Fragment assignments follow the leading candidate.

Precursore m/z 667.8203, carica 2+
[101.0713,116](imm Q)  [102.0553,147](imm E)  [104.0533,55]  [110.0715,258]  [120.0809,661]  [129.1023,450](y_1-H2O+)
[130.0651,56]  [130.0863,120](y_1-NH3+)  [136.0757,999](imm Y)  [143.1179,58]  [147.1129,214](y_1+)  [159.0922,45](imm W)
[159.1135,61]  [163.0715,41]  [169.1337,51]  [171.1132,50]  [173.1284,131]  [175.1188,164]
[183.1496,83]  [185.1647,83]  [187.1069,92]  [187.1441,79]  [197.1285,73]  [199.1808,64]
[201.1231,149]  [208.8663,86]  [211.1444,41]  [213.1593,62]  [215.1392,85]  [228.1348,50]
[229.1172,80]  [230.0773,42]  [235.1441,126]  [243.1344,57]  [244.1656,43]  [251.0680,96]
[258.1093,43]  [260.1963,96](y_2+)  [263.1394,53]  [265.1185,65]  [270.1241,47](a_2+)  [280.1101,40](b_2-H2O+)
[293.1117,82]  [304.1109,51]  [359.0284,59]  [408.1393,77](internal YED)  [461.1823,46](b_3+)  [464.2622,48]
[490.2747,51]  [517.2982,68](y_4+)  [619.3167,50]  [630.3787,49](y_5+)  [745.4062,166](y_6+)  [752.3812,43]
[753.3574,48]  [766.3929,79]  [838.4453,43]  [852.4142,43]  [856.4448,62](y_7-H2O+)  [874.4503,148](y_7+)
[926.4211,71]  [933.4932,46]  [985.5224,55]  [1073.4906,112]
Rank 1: (-17.03)-QWYEDLEQIK (0.90)
Theoretical neutral mass: 1333.6190 Da; Precursor mass error: +5.3 ppm; Bond coverage: 6 of 9; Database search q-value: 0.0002; Precursor neutral mass: 1333.626 Da; Order taken from the database: Q1-Y3, E7-Q8
Probably mixed in: YVFC(+57.02)FEFPAR/2 at m/z 668.31, with 175.1188 [y_1+], 263.1394 [b_2+], 490.2747 [y_4+], 619.3167 [y_5+], 926.4211 [y_7+], 1073.4906 [y_8+]

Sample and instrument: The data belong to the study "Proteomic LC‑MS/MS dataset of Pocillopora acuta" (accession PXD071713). Source species: Pocillopora acuta. Recorded for this sample: material: whole larvae (pool of 10); time: planula larva. Digested with trypsin. Spectra were recorded on Q Exactive HF using HCD fragmentation.